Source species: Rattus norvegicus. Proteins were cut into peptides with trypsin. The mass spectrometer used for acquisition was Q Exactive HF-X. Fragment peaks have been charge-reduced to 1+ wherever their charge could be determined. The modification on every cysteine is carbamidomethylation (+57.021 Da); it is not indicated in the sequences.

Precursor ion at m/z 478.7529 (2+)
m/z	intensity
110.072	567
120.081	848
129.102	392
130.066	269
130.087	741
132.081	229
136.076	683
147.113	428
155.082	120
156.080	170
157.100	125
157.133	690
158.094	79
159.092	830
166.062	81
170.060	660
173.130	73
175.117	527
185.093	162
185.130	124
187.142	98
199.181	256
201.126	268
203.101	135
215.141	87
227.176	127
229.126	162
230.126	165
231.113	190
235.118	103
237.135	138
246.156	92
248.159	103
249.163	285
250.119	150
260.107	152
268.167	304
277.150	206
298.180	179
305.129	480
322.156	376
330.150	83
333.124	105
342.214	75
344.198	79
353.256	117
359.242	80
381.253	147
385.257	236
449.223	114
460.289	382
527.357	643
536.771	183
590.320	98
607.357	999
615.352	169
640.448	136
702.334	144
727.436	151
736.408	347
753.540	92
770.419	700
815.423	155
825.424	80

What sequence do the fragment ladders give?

Neutral precursor mass: 955.491 Da, from m/z 478.7529 at charge 2+.

The y ladder begins at 19.018 (water plus a proton) and is read from the C-terminus:
y1 175.117: +156.099 = R
y2 246.156: +71.039 = A
y3 359.242: +113.086 = L/I
y4 460.289: +101.047 = T
y5 607.357: +147.068 = F
y6 770.419: +163.062 = Y
What is left from the last y ion to MH+: 186.08 = W

Match = WYFTLAR, mass (calc.) = 955.492 Da. The ladders do not distinguish L from I.

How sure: 99%
Peak identities: imm. F 120.08 | imm. Y 136.08 | y1-NH3 158.09 | imm. W 159.09 | y1 175.12 | y2-NH3 229.13 | y2 246.16 | a2 322.16 | y3-NH3 342.21 | y3 359.24 | y4 460.29 | y5 607.36 | y6 770.42